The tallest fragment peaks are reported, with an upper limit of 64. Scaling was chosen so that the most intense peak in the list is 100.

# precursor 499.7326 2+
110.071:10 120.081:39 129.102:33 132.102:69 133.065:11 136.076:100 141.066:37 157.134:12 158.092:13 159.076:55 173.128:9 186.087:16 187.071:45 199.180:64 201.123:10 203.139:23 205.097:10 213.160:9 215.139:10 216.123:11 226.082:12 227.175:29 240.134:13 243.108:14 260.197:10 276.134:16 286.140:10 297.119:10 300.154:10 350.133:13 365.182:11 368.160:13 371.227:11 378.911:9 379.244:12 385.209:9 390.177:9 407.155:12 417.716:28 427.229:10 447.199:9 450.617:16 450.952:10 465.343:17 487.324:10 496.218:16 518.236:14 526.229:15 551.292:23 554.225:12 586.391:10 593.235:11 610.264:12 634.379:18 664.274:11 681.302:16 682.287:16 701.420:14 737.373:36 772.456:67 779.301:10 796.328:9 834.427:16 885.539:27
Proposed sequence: GEYGFQNAL (high)
PTMs: none | Monoisotopic mass: 997.4505 Da | Precursor mass error: +0.1 ppm | Matched intensity: 39% | Bond coverage: 7 of 8 | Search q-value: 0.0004 | From protein: Albumin (ALB, P02769) | Observed mass: 997.451 Da | Order not shown by the fragments: G1-E2
Annotation:
110.071:10[?] 120.081:39[immonium F] 129.102:33[?] 132.102:69[y1] 133.065:11[?] 136.076:100[immonium Y] 141.066:37[?] 157.134:12[?] 158.092:13[?] 159.076:55[a2] 173.128:9[?] 186.087:16[?] 187.071:45[b2] 199.180:64[?] 201.123:10[?] 203.139:23[y2] 205.097:10[?] 213.160:9[?] 215.139:10[?] 216.123:11[?] 226.082:12[?] 227.175:29[?] 240.134:13[?] 243.108:14[?] 260.197:10[?] 276.134:16[?] 286.140:10[?] 297.119:10[?] 300.154:10[y3-NH3] 350.133:13[b3] 365.182:11[?] 368.160:13[internal YGF] 371.227:11[?] 378.911:9[?] 379.244:12[?] 385.209:9[?] 390.177:9[internal FQN] 407.155:12[b4] 417.716:28[?] 427.229:10[y4-H2O] 447.199:9[internal GFQN] 450.617:16[?] 450.952:10[?] 465.343:17[?] 487.324:10[?] 496.218:16[internal YGFQ] 518.236:14[?] 526.229:15[a5] 551.292:23[?] 554.225:12[b5] 586.391:10[?] 593.235:11[?] 610.264:12[?] 634.379:18[?] 664.274:11[b6-H2O] 681.302:16[?] 682.287:16[b6] 701.420:14[?] 737.373:36[?] 772.456:67[?] 779.301:10[b7-NH3] 796.328:9[b7] 834.427:16[?] 885.539:27[?]

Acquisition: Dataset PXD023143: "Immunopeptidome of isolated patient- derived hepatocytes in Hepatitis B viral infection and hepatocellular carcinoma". Organism: Homo sapiens. Protease digestion: not performed. Mass spectrometer Orbitrap Fusion Lumos, fragmentation HCD.